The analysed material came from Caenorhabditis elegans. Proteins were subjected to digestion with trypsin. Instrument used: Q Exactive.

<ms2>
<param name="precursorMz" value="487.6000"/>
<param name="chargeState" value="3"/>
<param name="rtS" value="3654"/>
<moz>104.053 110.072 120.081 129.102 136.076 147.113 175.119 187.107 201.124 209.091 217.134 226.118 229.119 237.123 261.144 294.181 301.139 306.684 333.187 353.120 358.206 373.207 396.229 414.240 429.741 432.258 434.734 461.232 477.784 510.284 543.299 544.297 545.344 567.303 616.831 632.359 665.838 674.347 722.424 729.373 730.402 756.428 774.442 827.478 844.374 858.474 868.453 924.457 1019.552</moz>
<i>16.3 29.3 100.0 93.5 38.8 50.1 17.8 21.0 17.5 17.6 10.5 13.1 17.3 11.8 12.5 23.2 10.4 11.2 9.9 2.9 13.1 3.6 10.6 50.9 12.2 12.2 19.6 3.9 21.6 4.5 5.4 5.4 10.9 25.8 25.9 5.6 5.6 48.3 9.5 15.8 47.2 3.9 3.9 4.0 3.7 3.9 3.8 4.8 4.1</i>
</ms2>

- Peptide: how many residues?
  13 amino acid residues.

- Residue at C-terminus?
  K = lysine.

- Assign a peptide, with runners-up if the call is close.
  IDVNGDKQSPLFK
Conf.: probable, 90%

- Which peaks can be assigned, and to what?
  147.113,y1
294.181,y2
1019.552,y9
510.284,y9++
567.303,y10++
616.831,y11++
674.347,y12++
229.119,b2
129.102,y1-H2O
665.838,y12-NH3++
201.124,a2
120.081,immonium F

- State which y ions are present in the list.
  y1, y2, y9, y10, y11 and y12.